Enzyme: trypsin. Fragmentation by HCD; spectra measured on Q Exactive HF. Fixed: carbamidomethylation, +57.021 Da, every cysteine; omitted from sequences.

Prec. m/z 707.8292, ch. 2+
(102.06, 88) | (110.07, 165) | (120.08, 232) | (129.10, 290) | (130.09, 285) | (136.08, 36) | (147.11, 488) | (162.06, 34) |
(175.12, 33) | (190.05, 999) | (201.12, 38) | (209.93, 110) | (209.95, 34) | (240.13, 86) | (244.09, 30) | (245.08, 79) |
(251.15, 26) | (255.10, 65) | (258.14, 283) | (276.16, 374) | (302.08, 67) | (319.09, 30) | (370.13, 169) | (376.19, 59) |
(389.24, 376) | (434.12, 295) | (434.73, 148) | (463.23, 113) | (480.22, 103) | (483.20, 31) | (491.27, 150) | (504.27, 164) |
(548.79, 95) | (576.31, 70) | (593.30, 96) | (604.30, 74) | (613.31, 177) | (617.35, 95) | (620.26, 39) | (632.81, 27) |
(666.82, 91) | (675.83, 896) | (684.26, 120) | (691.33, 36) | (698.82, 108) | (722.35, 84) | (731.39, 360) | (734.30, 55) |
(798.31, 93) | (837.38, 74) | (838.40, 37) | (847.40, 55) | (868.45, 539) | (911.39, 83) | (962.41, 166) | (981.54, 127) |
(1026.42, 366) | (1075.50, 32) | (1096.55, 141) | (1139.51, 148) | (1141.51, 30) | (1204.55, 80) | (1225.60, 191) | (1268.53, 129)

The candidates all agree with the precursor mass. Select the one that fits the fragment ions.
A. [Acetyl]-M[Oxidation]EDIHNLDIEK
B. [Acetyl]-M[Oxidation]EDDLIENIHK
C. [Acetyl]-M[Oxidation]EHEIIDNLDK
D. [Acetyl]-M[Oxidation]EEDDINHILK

The peptide is [Acetyl]-M[Oxidation]EDIHNLDIEK (A).

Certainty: 0.99
Annotated peaks:
190.05 b1
675.83 parent-CH4SO++
868.45 y7
147.11 y1
389.24 y3
276.16 y2
1026.42 b8
731.39 y6
434.12 b3
129.10 y1-H2O
130.09 y1-NH3
258.14 y2-H2O
1225.60 y10
613.31 y10++
370.13 b3-CH4SO
110.07 imm. H
504.27 y4
491.27 y8++
434.73 y7++
1139.51 b9
981.54 y8
684.26 b5
698.82 parent-H2O++
480.22 internal DIHN
548.79 y9++
617.35 y5
798.31 b6
102.06 imm. E
911.39 b7
1204.55 b10-CH4SO
245.08 internal ED
604.30 y10-H2O++
255.10 b2-CH4SO
847.40 b7-CH4SO
620.26 b5-CH4SO
162.06 a1
1075.50 b9-CH4SO
319.09 b2
251.15 internal IH